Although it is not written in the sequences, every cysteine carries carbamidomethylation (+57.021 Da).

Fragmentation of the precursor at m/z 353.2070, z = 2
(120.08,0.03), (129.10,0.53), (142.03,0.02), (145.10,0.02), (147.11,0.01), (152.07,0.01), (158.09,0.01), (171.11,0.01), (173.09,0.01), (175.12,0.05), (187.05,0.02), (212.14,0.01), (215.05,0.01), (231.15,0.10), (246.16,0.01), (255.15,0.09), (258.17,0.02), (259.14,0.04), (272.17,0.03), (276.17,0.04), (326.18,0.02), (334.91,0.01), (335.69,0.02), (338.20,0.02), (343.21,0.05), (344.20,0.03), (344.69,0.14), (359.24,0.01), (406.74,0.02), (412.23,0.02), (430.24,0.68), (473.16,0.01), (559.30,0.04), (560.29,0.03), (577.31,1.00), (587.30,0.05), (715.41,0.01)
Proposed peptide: KFSAPR (confidence 0.99)
PTMs: none; Monoisotopic mass: 704.3970 Da; Precursor error: +3.5 ppm; Observed mass: 704.399 Da; Stretches of unproven order: none
Annotated peaks: imm F at 120.08, y1-NH3+ at 158.09, y1+ at 175.12, y2-NH3+ at 255.15, b2-NH3+ at 259.14, y2+ at 272.17, b2+ at 276.17, y3-NH3+ at 326.18, y3+ at 343.21, p-H2O++ at 344.20, p-NH3++ at 344.69, y4-H2O+ at 412.23, y4+ at 430.24, y5-H2O+ at 559.30, y5+ at 577.31

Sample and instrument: The biological material was derived from Homo sapiens. The protein sample was treated with trypsin for digestion. Fragmentation used: HCD.